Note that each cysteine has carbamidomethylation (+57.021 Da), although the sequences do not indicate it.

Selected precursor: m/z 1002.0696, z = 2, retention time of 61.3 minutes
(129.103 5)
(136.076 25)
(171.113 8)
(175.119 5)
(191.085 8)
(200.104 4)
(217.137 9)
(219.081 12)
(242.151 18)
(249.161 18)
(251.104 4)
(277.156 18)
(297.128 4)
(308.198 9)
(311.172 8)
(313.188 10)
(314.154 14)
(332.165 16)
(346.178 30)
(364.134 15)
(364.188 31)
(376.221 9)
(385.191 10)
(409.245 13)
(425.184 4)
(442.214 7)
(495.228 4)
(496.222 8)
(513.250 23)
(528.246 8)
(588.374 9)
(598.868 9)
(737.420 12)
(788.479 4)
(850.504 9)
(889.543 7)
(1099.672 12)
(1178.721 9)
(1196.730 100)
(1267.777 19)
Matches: {"LYSMLQAPPLTSLQLSLK": "99%"}
Modifications: none | Elemental formula: C92H155N21O26S | Mass error: +3.7 ppm | Matched intensity: 74% | Protein: Cytoplasmic dynein 2 intermediate chain 2 (DYNC2I2, Q96EX3) | Position in protein: 419-436 | Precursor neutral mass: 2002.125 Da
Labelled peaks: y1-H2O 129.103 | immonium Y 136.076 | internal-SM-CO 191.085 | internal-QA 200.104 | internal-SM 219.081 | internal-LQ 242.151 | a2 249.161 | internal-YS 251.104 | b2 277.156 | internal-PPL 308.198 | internal-LQA 313.188 | internal-SML-H2O 314.154 | internal-SML 332.165 | b3-H2O 346.178 | b3 364.188 | internal-PPLT 409.245 | b4 495.228 | y5 588.374 | y11++ 598.868 | y8 889.543 | y10 1099.672 | y11-H2O 1178.721 | y11 1196.730 | y12 1267.777

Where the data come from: Sample source (organism): Homo sapiens. Peptides were fragmented with HCD.